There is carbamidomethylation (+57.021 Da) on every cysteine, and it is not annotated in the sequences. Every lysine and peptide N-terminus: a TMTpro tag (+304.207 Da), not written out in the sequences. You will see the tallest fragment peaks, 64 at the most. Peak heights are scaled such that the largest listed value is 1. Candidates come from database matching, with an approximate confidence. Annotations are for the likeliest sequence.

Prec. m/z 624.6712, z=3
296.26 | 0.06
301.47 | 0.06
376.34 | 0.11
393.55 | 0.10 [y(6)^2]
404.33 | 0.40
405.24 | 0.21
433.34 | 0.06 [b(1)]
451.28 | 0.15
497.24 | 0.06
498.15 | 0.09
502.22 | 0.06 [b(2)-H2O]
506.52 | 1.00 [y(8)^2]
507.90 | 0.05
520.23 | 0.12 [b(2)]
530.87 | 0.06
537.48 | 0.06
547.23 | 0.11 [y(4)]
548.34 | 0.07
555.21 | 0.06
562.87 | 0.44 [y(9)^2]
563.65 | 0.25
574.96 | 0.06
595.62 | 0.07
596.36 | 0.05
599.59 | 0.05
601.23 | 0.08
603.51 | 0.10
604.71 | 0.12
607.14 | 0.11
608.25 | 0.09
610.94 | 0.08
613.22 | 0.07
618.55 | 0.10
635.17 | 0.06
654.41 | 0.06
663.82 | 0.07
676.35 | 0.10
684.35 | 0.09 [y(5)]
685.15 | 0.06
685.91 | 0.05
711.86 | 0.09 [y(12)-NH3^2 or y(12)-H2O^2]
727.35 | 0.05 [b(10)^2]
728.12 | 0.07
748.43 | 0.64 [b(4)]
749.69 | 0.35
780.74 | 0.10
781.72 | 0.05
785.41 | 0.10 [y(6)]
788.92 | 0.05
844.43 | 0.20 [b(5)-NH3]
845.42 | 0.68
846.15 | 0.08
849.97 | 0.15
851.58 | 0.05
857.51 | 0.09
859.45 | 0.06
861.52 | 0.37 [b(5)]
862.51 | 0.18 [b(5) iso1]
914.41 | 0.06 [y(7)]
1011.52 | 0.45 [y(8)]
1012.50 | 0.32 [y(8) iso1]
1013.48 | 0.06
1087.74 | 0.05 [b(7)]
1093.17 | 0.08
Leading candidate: QSVELPETHQMLR (99%)
Formula: C74[13C]7H135N21[15N]2O25S
Calculated mass: 1870.9896 Da
Error: +1.2 ppm
Matched intensity: 48%
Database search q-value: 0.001
Protein: Short-chain specific acyl-CoA dehydrogenase, mitochondrial (Acads, Q07417)
Position in protein: 30-42
Protein's organism: Mus musculus
Order taken from the database: V3-E4, M11-R13

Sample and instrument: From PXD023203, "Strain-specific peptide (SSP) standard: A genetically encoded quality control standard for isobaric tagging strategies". Organism(s): Mus musculus. Sample conditions: material: liver; mixed channels: liver from 8 mouse strains (129S1/SvImJ, A/J, C57BL/6J, CAST/EiJ, NOD/ShiLtJ, NZO/HlLtJ, PWK/PhJ, WSB/EiJ). Enzymatic digestion was performed using trypsin. Acquired on Orbitrap Eclipse with CID. Expect fragment mass errors of up to 0.5 m/z.